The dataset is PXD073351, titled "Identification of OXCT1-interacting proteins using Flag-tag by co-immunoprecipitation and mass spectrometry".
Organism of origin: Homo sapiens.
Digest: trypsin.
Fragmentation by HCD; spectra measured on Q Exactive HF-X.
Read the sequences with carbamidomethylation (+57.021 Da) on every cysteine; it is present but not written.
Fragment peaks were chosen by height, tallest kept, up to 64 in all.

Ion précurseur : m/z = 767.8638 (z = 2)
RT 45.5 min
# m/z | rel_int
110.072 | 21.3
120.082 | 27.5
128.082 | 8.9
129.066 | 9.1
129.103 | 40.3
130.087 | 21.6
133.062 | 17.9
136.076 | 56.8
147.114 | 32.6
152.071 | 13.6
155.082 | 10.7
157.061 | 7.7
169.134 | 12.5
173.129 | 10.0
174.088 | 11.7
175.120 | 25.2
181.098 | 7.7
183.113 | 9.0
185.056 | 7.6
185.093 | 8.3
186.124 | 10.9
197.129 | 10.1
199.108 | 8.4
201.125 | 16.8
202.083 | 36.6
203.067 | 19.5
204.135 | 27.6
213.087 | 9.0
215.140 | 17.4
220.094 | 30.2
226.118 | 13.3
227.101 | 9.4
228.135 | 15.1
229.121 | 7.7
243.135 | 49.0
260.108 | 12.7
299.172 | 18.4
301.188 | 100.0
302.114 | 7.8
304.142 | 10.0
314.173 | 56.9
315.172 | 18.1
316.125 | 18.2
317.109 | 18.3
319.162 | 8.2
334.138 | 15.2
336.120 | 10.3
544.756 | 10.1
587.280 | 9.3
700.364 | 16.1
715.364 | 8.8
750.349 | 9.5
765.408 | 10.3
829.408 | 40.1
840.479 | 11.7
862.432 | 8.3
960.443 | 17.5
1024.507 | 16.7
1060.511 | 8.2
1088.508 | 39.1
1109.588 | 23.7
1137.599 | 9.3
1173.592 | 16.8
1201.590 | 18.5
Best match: M[+15.9949]RPWLEMQINSN, probability 80%; alternatively MRPW[+15.9949]LEMQINSN, probability 15%
Precursor neutral mass: 1533.713 Da
Annotation for the leading candidate:
y1 +N: 133.062
y2 +S: 220.094
y3 +N: 334.138
b2 +M[+15.9949]R: 304.142
b4 +PW: 587.280
b5 +L: 700.364
b6 +E: 829.408
b7 +M: 960.443
b8 +Q: 1088.508
b8++: 544.756
b9 +I: 1201.590
y2-H2O: 202.083
y2-NH3: 203.067
y3-H2O: 316.125
y3-NH3: 317.109
b6-CH4SO: 765.408
b8-CH4SO: 1024.507
b9-CH4SO: 1137.599
a8: 1060.511
a9: 1173.592